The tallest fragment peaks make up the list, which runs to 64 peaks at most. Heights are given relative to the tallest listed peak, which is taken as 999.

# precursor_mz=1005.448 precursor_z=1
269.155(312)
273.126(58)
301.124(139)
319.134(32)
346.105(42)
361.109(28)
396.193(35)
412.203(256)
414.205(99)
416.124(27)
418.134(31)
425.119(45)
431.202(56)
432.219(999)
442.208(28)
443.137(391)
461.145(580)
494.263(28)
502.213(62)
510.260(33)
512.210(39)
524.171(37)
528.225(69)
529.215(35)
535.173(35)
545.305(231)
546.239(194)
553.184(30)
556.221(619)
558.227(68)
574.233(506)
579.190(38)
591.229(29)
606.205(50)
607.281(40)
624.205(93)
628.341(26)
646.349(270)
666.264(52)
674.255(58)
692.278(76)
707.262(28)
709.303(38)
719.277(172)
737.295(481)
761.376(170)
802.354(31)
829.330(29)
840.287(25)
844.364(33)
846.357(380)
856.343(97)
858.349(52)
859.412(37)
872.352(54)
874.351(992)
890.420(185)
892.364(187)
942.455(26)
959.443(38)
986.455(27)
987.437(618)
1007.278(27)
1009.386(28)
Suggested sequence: DEDTIYHL
ID confidence: confident, 99%
Matched intensity: 78%; Protein match: S-adenosylmethionine synthase isoform type-2 (MAT2A, P31153); Residues: 237-244; Species: Homo sapiens; Observed mass: 1004.441 Da; Residues whose order the peaks leave open: none
Matched peaks:
269.155 → y2
301.124 → YH internal
414.205 → y3-H2O
432.219 → y3
443.137 → b4-H2O
461.145 → b4
545.305 → y4
546.239 → a5
556.221 → b5-H2O
574.233 → b5
628.341 → y5-H2O
646.349 → y5
709.303 → a6
719.277 → b6-H2O
737.295 → b6
761.376 → y6
846.357 → a7
856.343 → b7-H2O
874.351 → b7
890.420 → y7
987.437 → p-H2O

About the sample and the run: The sample was prepared from Homo sapiens. Recorded for this sample: material: pleural effusion cells; clinical group: epithelioid malignant pleural mesothelioma; extract: HLA class I peptides (W6/32 immunoprecipitation). The peptides were analyzed without enzymatic digestion. Data acquired on Bruker Daltonics timsTOF series.